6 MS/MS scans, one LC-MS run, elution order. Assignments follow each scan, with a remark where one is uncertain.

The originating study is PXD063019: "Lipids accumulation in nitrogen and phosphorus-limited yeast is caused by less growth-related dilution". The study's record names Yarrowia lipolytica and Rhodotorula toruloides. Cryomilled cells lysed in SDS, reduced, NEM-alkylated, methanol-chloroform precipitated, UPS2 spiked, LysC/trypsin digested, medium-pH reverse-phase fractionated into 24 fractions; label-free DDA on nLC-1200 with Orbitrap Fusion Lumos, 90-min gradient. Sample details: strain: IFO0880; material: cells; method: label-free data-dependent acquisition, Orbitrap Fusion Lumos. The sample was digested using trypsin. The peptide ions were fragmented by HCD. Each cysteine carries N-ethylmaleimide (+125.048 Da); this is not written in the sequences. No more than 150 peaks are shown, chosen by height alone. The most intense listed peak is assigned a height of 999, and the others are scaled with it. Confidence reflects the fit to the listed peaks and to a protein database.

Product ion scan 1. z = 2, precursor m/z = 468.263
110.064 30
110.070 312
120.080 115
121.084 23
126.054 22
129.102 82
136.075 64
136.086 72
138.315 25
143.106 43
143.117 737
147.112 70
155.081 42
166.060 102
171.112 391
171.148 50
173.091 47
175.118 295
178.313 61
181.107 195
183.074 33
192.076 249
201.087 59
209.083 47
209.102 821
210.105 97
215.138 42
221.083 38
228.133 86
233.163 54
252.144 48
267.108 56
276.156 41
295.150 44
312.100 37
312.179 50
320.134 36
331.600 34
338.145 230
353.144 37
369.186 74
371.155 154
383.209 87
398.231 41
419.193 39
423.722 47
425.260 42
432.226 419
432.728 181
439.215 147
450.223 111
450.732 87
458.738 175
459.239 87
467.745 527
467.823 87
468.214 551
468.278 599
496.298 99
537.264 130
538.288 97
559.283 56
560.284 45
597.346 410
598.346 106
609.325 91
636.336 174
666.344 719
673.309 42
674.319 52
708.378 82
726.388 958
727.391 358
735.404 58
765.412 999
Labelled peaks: 147.112 -> y1, 276.156 -> y2, 439.215 -> y3, 538.288 -> y4, 609.325 -> y5, 666.344 -> y6, 765.412 -> y7, 383.209 -> y7^2, 171.112 -> b2, 398.231 -> b5, 129.102 -> y1-H2O, 143.117 -> a2, 228.133 -> int. VGA, 136.075 -> imm. Y
Call: AVVGAVYQ[Deamidated]K
Confidence: 99%

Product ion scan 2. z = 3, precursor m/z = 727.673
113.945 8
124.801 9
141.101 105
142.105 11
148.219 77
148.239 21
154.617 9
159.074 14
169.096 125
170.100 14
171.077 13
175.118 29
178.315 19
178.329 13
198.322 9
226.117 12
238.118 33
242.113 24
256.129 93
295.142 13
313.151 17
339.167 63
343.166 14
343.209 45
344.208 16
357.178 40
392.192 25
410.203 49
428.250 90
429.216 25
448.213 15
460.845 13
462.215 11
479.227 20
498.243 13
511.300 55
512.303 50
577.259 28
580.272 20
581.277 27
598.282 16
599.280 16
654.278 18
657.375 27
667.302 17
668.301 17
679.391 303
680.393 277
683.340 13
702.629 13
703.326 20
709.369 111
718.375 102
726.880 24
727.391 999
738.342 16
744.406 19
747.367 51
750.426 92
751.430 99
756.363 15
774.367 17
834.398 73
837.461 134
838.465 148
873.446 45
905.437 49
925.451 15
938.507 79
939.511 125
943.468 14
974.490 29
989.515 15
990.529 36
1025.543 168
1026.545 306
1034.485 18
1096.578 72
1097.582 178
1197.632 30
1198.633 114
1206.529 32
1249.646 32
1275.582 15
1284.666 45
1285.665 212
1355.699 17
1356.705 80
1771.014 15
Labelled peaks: 175.118 -> y1, 448.213 -> y4, 577.259 -> y5, 747.367 -> y7, 834.398 -> y8, 905.437 -> y9, 1034.485 -> y10, 1206.529 -> y12, 654.278 -> y13^2, 657.375 -> b7, 744.406 -> b8, 873.446 -> b9, 974.490 -> b10, 1275.582 -> b13, 479.227 -> b10-NH3^2
Call: RALTGGTSETDGEASGLEDSAR isolated at M+1
Confidence: 90%

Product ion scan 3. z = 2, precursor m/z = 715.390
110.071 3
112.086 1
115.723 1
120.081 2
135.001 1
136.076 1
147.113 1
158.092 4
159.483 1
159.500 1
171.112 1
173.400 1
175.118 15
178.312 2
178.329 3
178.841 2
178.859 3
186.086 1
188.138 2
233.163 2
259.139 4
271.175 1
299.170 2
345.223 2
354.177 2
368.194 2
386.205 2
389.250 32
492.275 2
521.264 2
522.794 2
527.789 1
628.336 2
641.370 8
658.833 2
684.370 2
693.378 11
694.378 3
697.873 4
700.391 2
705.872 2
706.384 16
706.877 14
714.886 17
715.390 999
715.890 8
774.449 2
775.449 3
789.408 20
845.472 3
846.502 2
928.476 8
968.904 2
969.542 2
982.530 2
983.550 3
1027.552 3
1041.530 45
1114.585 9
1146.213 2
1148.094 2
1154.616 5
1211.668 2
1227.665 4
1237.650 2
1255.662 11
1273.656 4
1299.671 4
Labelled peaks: 175.118 -> y1, 389.250 -> y3, 789.408 -> y7, 522.794 -> y9^2, 171.112 -> b2, 299.170 -> b3, 386.205 -> b4, 641.370 -> b6, 1041.530 -> b10, 521.264 -> b10^2, 1154.616 -> b11, 1255.662 -> b12, 628.336 -> b12^2, 158.092 -> y1-NH3, 259.139 -> y2-NH3, 928.476 -> y8-NH3, 1027.552 -> y9-NH3, 1114.585 -> y10-NH3, 1299.671 -> y12-NH3, 368.194 -> b4-H2O, 1237.650 -> b12-H2O, 271.175 -> a3, 1227.665 -> a12, 706.384 -> p-H2O^2, 715.390 -> p^2, 186.086 -> int. GQ, 112.086 -> imm. R-NH3, 715.890 -> p^2 13C
Call: IGQSVRPTSDLTR
Confidence: 99%

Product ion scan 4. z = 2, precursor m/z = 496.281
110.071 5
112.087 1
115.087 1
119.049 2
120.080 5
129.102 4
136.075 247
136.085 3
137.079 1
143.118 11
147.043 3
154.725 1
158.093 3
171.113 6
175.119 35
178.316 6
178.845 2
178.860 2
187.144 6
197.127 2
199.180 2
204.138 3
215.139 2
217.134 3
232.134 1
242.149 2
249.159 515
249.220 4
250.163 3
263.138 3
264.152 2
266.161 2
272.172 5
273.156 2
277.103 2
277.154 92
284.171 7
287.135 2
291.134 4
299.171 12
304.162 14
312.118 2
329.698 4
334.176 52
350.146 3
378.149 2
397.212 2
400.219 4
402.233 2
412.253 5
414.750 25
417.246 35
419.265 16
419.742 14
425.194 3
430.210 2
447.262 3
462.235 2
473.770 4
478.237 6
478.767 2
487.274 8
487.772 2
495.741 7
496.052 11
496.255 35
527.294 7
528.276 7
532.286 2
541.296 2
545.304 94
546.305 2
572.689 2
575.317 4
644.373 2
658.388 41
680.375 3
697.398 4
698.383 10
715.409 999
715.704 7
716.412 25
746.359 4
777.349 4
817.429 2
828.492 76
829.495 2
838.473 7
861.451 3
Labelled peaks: 175.119 -> y1, 304.162 -> y2, 417.246 -> y3, 545.304 -> y4, 273.156 -> y4^2, 658.388 -> y5, 329.698 -> y5^2, 715.409 -> y6, 828.492 -> y7, 414.750 -> y7^2, 277.154 -> b2, 334.176 -> b3, 447.262 -> b4, 575.317 -> b5, 158.093 -> y1-NH3, 287.135 -> y2-NH3, 400.219 -> y3-NH3, 527.294 -> y4-H2O, 528.276 -> y4-NH3, 264.152 -> y4-H2O^2, 697.398 -> y6-H2O, 698.383 -> y6-NH3, 249.159 -> a2, 419.265 -> a4, 487.274 -> p-H2O^2, 143.118 -> int. IG-CO, 171.113 -> int. IG, 242.149 -> int. LQ, 299.171 -> int. GLQ, 412.253 -> int. IGLQ, 112.087 -> imm. R-NH3, 136.075 -> imm. Y, 137.079 -> imm. Y 13C, 250.163 -> a2 13C, 487.772 -> p-H2O^2 13C, 546.305 -> y4 13C, 716.412 -> y6 13C, 829.495 -> y7 13C
Call: YIGLQIER
Confidence: 99%

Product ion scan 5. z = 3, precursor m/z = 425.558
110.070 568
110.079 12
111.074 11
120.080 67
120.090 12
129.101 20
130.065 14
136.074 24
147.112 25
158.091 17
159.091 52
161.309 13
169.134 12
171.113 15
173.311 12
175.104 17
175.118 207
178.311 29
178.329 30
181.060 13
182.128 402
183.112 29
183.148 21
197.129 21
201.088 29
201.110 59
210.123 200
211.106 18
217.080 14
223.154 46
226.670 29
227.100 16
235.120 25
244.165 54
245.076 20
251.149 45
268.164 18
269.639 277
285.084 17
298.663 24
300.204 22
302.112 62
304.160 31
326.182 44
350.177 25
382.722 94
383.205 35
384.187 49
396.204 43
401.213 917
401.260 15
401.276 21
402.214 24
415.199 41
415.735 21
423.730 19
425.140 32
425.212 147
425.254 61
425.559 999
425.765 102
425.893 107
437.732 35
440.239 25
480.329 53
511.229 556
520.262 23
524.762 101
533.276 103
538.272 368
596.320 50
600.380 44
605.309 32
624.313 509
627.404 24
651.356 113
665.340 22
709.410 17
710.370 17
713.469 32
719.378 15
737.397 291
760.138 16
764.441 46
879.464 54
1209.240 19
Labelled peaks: no ion series assigned
Call: unassigned

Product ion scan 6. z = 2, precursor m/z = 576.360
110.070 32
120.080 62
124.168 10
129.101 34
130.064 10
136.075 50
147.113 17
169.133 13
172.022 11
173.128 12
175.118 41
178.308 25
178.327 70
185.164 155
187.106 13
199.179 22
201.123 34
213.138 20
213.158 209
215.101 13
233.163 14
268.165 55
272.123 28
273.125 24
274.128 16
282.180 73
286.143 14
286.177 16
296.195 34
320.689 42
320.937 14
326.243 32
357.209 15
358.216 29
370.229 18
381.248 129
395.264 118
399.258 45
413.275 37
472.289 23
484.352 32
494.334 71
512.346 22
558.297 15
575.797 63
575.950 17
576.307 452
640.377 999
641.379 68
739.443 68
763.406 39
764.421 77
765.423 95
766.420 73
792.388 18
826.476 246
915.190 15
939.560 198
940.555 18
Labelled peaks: 175.118 -> y1, 472.289 -> y4, 640.377 -> y6, 320.689 -> y6^2, 739.443 -> y7, 370.229 -> y7^2, 826.476 -> y8, 939.560 -> y9, 213.158 -> b2, 326.243 -> b3, 413.275 -> b4, 512.346 -> b5, 395.264 -> b4-H2O, 494.334 -> b5-H2O, 185.164 -> a2, 173.128 -> int. LS-CO, 187.106 -> int. SV, 201.123 -> int. LS, 268.165 -> int. VPA, 282.180 -> int. APL, 641.379 -> y6 13C, 940.555 -> y9 13C
Call: VLLSVPAPLSR
Confidence: 99%